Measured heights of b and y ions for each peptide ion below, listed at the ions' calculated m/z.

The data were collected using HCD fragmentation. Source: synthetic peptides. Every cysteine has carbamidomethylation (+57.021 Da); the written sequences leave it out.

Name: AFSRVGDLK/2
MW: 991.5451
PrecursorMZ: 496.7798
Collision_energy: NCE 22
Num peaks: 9
147.113 11 y1
219.113 2 b2
260.197 100 y2
387.727 1 y7^2
461.261 2 y8^2
462.246 1 b4
733.363 95 b7
774.447 4 y7
846.447 10 b8

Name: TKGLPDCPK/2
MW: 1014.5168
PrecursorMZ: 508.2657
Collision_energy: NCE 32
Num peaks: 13
147.113 3 y1
230.150 23 b2
244.166 11 y2
287.171 6 b3
400.255 8 b4
404.196 17 y3
457.742 19 y8^2
519.223 3 y4
612.335 2 b6
616.276 93 y5
729.360 9 y6
772.366 2 b7
786.381 100 y7

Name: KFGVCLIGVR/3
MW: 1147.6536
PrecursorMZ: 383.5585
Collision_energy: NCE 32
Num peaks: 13
175.119 37 y1
222.650 1 y4^2
274.187 4 y2
276.171 4 b2
296.649 1 b5^2
331.209 100 y3
333.192 4 b3
432.261 21 b4
444.293 61 y4
557.377 17 y5
592.291 20 b5
705.375 11 b6
717.408 2 y6

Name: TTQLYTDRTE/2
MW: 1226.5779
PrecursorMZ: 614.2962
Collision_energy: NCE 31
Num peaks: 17
148.060 15 y1
203.103 17 b2
249.108 3 y2
331.161 21 b3
392.677 6 y6^2
405.209 14 y3
444.245 12 b4
490.246 2 b8^2
513.249 5 y8^2
520.236 14 y4
607.309 2 b5
621.284 57 y5
784.347 100 y6
897.431 64 y7
979.484 2 b8
1025.490 32 y8
1126.537 2 y9

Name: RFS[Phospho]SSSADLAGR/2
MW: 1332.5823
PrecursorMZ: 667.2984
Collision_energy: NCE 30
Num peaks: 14
175.119 18 y1
303.178 8 y3
304.177 34 b2
416.262 100 y4
531.289 5 y5
551.732 3 b10^2
602.326 8 y6
689.358 7 y7
776.390 16 y8
863.422 70 y9
918.335 41 b8
1030.420 14 y10
1031.419 11 b9
1102.456 6 b10

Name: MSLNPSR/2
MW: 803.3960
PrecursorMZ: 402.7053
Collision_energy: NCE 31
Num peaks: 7
175.119 16 y1
219.080 20 b2
262.151 3 y2
359.204 56 y3
473.247 50 y4
586.331 53 y5
673.363 100 y6

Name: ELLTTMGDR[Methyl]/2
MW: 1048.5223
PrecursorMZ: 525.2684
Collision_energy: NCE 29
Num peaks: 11
189.135 12 y1
243.134 43 b2
297.139 2 y5^2
347.663 3 y6^2
356.218 5 b3
361.183 26 y3
457.266 2 b4
492.223 39 y4
593.271 69 y5
694.319 100 y6
807.403 61 y7